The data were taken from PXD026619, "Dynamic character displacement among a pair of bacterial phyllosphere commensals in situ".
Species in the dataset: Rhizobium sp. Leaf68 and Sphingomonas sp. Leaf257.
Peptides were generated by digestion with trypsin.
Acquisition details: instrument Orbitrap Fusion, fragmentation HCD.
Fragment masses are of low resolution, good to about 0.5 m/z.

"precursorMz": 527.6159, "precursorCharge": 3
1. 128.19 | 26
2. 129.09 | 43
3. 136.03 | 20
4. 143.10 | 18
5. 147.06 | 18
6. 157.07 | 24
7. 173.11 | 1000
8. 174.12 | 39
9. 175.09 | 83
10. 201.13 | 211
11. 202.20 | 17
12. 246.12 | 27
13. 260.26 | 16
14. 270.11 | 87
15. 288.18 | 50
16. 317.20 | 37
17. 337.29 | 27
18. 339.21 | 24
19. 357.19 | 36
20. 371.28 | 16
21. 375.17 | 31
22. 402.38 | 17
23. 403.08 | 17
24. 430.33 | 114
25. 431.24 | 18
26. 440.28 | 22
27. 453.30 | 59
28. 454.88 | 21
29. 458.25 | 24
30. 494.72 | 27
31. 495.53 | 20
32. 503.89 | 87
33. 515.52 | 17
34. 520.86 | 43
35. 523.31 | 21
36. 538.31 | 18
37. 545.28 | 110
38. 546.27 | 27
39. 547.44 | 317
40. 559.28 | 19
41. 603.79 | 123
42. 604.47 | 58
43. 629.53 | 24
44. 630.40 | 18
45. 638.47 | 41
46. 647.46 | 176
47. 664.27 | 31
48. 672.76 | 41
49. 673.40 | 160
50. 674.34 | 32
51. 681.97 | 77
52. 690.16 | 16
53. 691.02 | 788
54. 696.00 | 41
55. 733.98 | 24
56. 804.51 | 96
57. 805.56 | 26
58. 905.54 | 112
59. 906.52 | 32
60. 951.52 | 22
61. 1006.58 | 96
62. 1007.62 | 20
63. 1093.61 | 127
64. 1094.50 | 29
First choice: SLSSISTTMKDLAAR
Confidence: confident
Mass error: +1.2 ppm; Cleavages seen: 13 of 14; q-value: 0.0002; From protein: Acetyltransferase component of pyruvate dehydrogenase complex (HKX05_07760, A0A7Y7UP57); Location: 334-348; Observed mass: 1579.826 Da; Order not shown by the fragments: S1-L2
Marked peaks: 175.09 y1, 246.12 y2, 317.20 y3, 430.33 y4, 545.28 y5, 673.40 y6, 337.29 y6++, 804.51 y7, 905.54 y8, 453.30 y8++, 1006.58 y9, 503.89 y9++, 1093.61 y10, 547.44 y10++, 603.79 y11++, 647.46 y12++, 691.02 y13++, 201.13 b2, 288.18 b3, 375.17 b4, 157.07 y1-H2O, 638.47 y12-H2O++, 681.97 y13-H2O++, 270.11 b3-H2O, 357.19 b4-H2O, 173.11 a2, 431.24 y4 iso1, 546.27 y5 iso1, 674.34 y6 iso1, 805.56 y7 iso1, 906.52 y8 iso1, 1007.62 y9 iso1, 1094.50 y10 iso1